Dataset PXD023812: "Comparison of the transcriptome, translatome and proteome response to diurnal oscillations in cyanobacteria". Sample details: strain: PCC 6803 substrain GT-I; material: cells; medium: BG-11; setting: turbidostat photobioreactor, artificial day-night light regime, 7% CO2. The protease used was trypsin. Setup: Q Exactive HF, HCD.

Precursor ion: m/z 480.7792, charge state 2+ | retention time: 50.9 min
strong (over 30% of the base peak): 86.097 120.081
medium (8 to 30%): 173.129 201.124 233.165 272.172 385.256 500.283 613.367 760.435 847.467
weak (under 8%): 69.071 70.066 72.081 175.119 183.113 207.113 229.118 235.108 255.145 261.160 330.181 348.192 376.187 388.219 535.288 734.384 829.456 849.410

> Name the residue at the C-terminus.
Arginine, i.e. R.

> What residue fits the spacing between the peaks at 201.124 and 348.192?
With a residue mass of 147.068, phenylalanine (F) matches the gap of 147.068.

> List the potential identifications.
ISFLDIPR
Probability: 0.99
Also possible: none in contention

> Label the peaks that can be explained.
Imm-P = 70.066, Imm-L/I = 86.097, Imm-F = 120.081, a2 = 173.129, y1 = 175.119, b2-H2O = 183.113, b2 = 201.124, int SF-CO = 207.113, int LD = 229.118, int FL-CO = 233.165, int SF = 235.108, y2-NH3 = 255.145, int FL = 261.160, y2 = 272.172, b3-H2O = 330.181, b3 = 348.192, int FLD = 376.187, y3 = 385.256, y4 = 500.283, y5 = 613.367, y6 = 760.435, y7-H2O = 829.456, y7 = 847.467